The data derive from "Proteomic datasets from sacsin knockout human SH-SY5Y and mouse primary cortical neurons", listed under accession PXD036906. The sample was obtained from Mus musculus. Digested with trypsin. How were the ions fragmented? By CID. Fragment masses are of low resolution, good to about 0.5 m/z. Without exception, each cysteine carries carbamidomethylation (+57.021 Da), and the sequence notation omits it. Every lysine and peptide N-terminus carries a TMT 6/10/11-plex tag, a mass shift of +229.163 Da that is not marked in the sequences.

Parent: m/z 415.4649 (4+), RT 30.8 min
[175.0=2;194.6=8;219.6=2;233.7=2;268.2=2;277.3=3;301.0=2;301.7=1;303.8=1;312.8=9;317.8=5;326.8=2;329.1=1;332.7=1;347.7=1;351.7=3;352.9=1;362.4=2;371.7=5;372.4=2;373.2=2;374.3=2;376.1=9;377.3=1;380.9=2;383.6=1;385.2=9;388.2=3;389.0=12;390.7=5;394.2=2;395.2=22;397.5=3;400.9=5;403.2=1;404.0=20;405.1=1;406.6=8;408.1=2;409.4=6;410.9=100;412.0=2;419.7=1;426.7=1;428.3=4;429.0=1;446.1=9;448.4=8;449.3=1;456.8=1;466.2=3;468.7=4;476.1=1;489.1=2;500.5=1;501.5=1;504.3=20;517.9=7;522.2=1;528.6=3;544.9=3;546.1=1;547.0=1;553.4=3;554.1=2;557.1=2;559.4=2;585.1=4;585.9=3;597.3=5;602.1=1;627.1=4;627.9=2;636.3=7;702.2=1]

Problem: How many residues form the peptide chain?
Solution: The peptide is 12 residues long.

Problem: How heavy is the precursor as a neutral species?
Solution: 1657.830 Da, i.e. (m/z − 1.00728) × 4.

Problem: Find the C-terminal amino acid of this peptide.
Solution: It is arginine (R).

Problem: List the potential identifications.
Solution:
1. VHSVAWSCDGRR [98%]

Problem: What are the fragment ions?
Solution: parent-H2O++++ 410.9; y8++ 504.3; y7+++ 312.8; y6++ 376.1; y3++ 194.6; b2-H2O 448.4; b9++ 636.3; y10++ 597.3; y7++ 468.7; y3 388.2; b3 553.4; b2 466.2; b2-H2O isotope 449.3

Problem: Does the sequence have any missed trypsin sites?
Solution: 1; cleavage was missed after R11.

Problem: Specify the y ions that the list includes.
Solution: y3, y6, y7, y8 and y10.

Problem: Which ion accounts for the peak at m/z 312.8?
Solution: The annotation at m/z 312.8 is y7+++, which stands for the last 7 residues (WSCDGRR), charge 3+.

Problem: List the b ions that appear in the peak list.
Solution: b2, b3 and b9.